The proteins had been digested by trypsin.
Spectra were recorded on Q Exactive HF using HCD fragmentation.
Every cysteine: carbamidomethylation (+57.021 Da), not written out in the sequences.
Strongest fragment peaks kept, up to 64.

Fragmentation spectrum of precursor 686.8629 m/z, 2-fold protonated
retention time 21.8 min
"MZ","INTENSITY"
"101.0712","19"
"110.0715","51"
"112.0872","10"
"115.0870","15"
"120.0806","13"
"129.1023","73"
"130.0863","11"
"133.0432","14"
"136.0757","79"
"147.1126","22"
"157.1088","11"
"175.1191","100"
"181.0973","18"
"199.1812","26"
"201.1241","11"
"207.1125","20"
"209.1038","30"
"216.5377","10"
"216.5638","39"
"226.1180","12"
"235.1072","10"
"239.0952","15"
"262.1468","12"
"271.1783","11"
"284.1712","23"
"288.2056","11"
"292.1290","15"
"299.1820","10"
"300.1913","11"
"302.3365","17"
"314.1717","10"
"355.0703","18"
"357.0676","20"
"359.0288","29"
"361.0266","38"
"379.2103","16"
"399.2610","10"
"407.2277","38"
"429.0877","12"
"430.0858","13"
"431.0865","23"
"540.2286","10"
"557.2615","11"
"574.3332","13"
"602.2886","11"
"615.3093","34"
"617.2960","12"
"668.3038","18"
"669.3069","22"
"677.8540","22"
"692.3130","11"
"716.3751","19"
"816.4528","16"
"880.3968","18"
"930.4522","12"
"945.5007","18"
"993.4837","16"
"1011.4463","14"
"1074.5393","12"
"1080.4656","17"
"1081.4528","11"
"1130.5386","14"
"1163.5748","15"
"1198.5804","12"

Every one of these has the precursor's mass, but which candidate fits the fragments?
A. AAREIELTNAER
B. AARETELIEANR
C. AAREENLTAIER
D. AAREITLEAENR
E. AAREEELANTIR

Best fit: E

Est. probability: 0.99
Ions assigned:
- 175.1191: y(1)
- 288.2056: y(2)
- 574.3332: y(5)
- 816.4528: y(7)
- 945.5007: y(8)
- 1074.5393: y(9)
- 299.1820: b(3)
- 557.2615: b(5)
- 157.1088: y(1)-H2O
- 271.1783: y(2)-NH3
- 668.3038: b(6)-H2O
- 115.0870: a(2)
- 677.8540: prec-H2O 2+
- 112.0872: R-NH3 immonium